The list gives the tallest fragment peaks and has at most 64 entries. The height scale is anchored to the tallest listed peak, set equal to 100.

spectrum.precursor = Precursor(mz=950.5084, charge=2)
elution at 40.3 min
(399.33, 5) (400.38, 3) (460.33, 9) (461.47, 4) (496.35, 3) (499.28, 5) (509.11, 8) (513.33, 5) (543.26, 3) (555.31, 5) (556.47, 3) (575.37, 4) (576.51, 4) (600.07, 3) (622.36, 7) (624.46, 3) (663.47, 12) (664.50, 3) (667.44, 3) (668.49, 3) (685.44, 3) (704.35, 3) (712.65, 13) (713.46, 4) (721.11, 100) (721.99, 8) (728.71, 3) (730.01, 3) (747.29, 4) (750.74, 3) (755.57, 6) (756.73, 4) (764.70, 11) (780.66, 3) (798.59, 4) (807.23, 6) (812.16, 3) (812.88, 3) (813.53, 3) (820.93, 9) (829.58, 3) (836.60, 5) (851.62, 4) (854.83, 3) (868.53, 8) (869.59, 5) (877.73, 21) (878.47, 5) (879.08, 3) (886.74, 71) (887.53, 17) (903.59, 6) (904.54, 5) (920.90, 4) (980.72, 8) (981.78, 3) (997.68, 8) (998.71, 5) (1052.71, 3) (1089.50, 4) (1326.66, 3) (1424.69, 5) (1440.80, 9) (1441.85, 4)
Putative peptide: RIERELAEAQEDSILK (99%)
Theoretical neutral mass: 1899.0062 Da | Mass error: -2.1 ppm | Matched intensity: 50% | Backbone bonds with an ion: 10 of 15 | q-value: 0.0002 | Precursor neutral mass: 1899.002 Da
Fragment matches: 399.33 b3, 460.33 y4, 461.47 y4 isotope, 555.31 b4, 575.37 y5, 663.47 b11^2, 667.44 b5-NH3, 704.35 y6, 721.11 b12^2, 764.70 b13^2, 780.66 b6-NH3, 820.93 b14^2, 851.62 b7-NH3, 868.53 b7, 869.59 b7 isotope, 877.73 b15^2, 903.59 y8, 980.72 b8-NH3, 981.78 b8-NH3 isotope, 997.68 b8, 998.71 b8 isotope, 1440.80 b12, 1441.85 b12 isotope

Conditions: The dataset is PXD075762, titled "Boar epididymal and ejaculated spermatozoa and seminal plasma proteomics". This one is from Sus scrofa domesticus. The sample: strain: Pietrain; material: epididymal spermatozoa; health: mature fertile; fraction: gel band 18; extract: SDS extraction, SDS-PAGE in-gel tryptic digest. Proteins were proteolysed with trypsin. Spectra were acquired by CID fragmentation; the instrument was LTQ Orbitrap Velos. Fragment masses are of low resolution, good to about 0.5 m/z.